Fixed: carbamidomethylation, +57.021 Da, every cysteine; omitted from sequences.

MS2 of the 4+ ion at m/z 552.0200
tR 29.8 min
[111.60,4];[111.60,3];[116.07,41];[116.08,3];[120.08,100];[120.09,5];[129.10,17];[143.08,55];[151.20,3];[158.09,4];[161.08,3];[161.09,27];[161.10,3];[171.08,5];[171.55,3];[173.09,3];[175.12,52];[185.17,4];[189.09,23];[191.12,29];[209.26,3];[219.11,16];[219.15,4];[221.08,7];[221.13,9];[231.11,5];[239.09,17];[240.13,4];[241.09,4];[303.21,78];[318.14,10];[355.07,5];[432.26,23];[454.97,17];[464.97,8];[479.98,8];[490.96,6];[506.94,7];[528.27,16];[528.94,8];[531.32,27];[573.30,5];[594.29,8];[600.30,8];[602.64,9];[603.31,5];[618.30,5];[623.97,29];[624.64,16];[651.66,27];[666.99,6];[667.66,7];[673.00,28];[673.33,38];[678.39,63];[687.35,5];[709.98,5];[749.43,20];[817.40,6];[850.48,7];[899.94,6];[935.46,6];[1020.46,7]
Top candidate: STFATDDRKEGM[Oxidation]TAFVEKR (0.99)
Modifications: oxidation on M12
Formula: C93H149N27O33S
Calculated mass: 2204.0532 Da
Matched intensity: 63%
Bonds covered: 11 of 18
From protein: Enoyl-CoA hydratase, mitochondrial (ECHS1, P30084)
Protein's organism: Homo sapiens
Peak identities:
mz,ion
175.12,y1 +R
303.21,y2 +K
432.26,y3 +E
531.32,y4 +V
678.39,y5 +F
749.43,y6 +A
850.48,y7 +T
528.27,y13^3
899.94,y15^2 +TD
600.30,y15^3
935.46,y16^2 +A
623.97,y16^3
673.00,y17^3 +F
189.09,b2 +ST
158.09,y1-17
171.08,b2-18
318.14,b3-18
161.09,a2
173.09,internal-AT
191.12,internal-FA-28
219.11,internal-FA
120.08,imm(F)
673.33,y17^3+i

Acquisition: The biological material was derived from Homo sapiens. MS2 fragmentation method: HCD.